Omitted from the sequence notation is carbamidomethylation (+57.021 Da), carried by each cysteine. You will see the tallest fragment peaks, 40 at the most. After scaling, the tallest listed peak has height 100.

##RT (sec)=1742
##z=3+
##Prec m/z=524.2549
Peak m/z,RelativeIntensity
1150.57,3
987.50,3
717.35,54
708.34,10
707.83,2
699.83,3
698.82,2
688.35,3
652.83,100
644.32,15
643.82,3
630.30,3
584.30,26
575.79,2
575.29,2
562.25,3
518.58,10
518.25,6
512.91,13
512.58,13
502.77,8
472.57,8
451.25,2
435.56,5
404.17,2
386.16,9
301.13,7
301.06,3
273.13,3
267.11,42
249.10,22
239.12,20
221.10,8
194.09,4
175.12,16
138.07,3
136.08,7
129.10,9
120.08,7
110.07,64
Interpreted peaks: 652.83 (y9(2+)), 110.07 (imm. H), 717.35 (y10(2+)), 267.11 (b2), 584.30 (y8(2+)), 249.10 (b2-18), 239.12 (a2), 175.12 (y1), 644.32 (y9-17(2+)), 518.58 (prec-17(3+)), 708.34 (y10-18(2+)), 386.16 (b3-18), 502.77 (y7(2+)), 301.13 (int(HY)), 136.08 (imm. Y), 120.08 (imm. F), 518.25 (prec-18(3+)), 435.56 (y9(3+)), 273.13 (int(HY-28)), 987.50 (y7-17), 698.82 (b10(2+)), 451.25 (y3-17), 575.79 (y8-17(2+)), 404.17 (b3)
Peptide matches:
1) HEHYFNQFHRR (confidence 99%)
Formula: C71H95N25O17; Precursor error: +5.8 ppm; Intensity explained: 85%; Taxon: Homo sapiens; Precursor neutral mass: 1569.743 Da

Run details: Organism: Homo sapiens. Digestion of the proteins employed trypsin. The method of fragmentation was HCD.